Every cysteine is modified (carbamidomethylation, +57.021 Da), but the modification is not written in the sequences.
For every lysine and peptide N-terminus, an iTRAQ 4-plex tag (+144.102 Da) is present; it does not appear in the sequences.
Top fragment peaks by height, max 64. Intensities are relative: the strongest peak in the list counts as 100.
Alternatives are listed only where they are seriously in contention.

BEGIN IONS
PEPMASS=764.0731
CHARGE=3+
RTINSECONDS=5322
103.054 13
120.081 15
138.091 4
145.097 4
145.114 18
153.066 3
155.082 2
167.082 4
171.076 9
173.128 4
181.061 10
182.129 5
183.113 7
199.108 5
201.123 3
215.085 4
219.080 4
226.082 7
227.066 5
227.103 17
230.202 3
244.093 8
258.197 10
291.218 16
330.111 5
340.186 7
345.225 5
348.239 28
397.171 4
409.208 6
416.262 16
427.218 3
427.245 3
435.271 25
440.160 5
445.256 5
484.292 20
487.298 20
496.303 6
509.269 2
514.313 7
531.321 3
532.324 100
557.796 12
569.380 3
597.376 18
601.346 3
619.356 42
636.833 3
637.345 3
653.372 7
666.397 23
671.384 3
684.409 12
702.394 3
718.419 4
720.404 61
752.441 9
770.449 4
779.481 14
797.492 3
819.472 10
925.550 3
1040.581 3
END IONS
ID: IPEISIQDMTAQVTSPSGK [99%]
Monoisotopic mass: 2289.2130 Da | Mass error: -6.8 ppm | Matched intensity: 67% | Bond coverage: 14 of 18 | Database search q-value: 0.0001 | Source protein: Filamin-A (FLNA, P21333) | Position in protein: 2166-2184 | Precursor neutral mass: 2289.197 Da | Stretches of unproven order: P2-E3, M9-Q12
Explained peaks: y_1 (291.218), y_2 (348.239), y_3 (435.271), y_4 (532.324), y_5 (619.356), y_6 (720.404), y_7 (819.472), b_1 (258.197), b_3 (484.292), b_4 (597.376), b_5 (684.409), b_6 (797.492), b_7 (925.550), b_8 (1040.581), y_4-H2O (514.313), y_5-H2O (601.346), y_6-H2O (702.394), b_5-H2O (666.397), b_6-H2O (779.481), a_1 (230.202), a_4 (569.380), internal-IS-CO (173.128), internal-IS-H2O (183.113), internal-PE-CO (199.108), internal-IS (201.123), internal-PE (227.103), internal-QD (244.093), internal-PEI (340.186), internal-PEIS (427.218)

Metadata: Source organism: Homo sapiens. Experimental condition: material: brain vessel tissue; groups in itraq mix: control and three intracranial aneurysm subgroups (pooled). The protease used was trypsin. Instrument and fragmentation method: LTQ Orbitrap, HCD.